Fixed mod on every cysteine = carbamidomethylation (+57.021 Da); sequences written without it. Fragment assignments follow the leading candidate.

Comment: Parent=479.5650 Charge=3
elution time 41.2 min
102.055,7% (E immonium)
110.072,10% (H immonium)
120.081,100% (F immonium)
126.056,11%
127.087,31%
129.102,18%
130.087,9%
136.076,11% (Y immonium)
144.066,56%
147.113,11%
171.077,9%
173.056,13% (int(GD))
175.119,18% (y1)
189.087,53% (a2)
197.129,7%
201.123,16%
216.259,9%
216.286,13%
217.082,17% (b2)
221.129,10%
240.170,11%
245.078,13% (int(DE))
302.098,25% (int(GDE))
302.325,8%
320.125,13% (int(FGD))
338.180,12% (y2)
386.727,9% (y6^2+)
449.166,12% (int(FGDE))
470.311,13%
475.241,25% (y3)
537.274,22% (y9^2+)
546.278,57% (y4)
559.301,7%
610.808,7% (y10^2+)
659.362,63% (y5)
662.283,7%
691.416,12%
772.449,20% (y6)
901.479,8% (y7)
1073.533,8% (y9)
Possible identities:
1. DTFGDEILAHYR (99%)
Modified residues: none
Theoretical neutral mass: 1435.6732 Da
Precursor error: -0.0 ppm
Matched intensity: 67%
Cleavages seen: 9 of 11
Precursor neutral mass: 1435.673 Da
Residues the ladder does not order: D1-T2, G4-D5

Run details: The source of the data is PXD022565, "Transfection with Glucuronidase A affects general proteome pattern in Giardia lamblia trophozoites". The sample originates from Giardia duodenalis assemblage B. Experimental condition: strain: WBC6; material: trophozoites; genotype: wild type (untransfected); medium: modified TYI-S-33. The digestion used trypsin. Mass spectrometer: Q Exactive HF. Fragmentation method: HCD.